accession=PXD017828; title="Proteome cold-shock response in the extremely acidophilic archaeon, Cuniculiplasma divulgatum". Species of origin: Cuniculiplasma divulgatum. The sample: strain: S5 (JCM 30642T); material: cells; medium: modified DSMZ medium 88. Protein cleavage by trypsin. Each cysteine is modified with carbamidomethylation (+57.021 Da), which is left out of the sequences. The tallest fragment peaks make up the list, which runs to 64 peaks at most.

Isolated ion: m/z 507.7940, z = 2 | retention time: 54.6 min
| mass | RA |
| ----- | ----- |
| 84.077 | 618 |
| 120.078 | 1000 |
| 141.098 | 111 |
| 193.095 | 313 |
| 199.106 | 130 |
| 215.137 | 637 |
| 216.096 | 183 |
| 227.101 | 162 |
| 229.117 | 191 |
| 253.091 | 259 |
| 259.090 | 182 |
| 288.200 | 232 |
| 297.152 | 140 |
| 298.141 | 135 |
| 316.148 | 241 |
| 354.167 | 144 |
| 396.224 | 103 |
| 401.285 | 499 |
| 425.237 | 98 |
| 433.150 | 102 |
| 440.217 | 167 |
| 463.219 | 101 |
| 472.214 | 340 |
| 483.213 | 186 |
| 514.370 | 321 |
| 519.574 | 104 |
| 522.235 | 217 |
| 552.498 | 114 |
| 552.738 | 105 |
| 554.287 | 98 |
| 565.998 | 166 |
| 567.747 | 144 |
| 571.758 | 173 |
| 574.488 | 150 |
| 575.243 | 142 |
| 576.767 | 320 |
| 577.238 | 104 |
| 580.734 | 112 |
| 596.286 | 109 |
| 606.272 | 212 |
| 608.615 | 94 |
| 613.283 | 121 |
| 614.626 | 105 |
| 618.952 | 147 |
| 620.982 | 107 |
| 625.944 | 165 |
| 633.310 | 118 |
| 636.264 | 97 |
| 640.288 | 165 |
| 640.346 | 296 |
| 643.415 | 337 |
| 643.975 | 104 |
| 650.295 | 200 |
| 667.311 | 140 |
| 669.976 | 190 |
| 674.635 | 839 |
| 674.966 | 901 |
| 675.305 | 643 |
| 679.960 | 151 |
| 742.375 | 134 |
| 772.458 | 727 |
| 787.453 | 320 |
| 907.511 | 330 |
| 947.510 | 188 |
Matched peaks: 288.200 y(2) +LR; 401.285 y(3) +I; 514.370 y(4) +I; 643.415 y(5) +E; 772.458 y(6) +E; 354.167 b(3)-H2O; 483.213 b(4)-H2O; 596.286 b(5)-H2O; 215.137 a(2)
Best hit: EIEEIILR, almost certain, 99%
Modifications: none | Molecular formula: C45H79N11O15 | Matched intensity: 21% | Cleavages seen: 5 of 7 | Organism: Cuniculiplasma divulgatum | Stretches of unproven order: E1-I2, L7-R8